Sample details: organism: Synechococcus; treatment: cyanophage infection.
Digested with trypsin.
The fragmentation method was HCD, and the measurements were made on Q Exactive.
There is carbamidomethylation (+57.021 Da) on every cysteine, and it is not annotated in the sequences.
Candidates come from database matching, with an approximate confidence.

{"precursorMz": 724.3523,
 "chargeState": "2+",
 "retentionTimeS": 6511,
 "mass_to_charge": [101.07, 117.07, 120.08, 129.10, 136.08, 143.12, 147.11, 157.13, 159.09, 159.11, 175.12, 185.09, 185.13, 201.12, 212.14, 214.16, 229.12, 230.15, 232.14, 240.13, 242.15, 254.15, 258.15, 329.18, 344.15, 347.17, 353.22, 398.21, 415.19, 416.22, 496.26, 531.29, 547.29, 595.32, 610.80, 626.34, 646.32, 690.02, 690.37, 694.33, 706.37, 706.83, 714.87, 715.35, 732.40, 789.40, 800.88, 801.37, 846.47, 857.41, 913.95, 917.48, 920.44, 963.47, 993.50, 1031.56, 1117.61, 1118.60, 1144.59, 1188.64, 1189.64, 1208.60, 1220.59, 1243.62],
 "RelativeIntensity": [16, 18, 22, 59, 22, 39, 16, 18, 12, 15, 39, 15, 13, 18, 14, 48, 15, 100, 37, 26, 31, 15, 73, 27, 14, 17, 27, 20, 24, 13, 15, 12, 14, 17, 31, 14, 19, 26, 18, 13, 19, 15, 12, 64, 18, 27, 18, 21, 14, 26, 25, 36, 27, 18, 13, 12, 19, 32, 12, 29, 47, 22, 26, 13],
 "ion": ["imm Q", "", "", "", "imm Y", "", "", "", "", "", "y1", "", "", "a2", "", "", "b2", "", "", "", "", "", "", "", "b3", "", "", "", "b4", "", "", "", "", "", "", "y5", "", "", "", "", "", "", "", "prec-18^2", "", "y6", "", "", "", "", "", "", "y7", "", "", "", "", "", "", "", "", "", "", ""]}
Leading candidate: LDDALMYSHQVR
Reliability: almost certain
Modified residues: none
Molecular formula: C62H98N18O20S
Error: -1.7 ppm
Intensity explained: 18%
Backbone bonds with an ion: 7 of 11
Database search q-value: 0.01
Order not fixed by the main ion series: L1-D2, S8-V11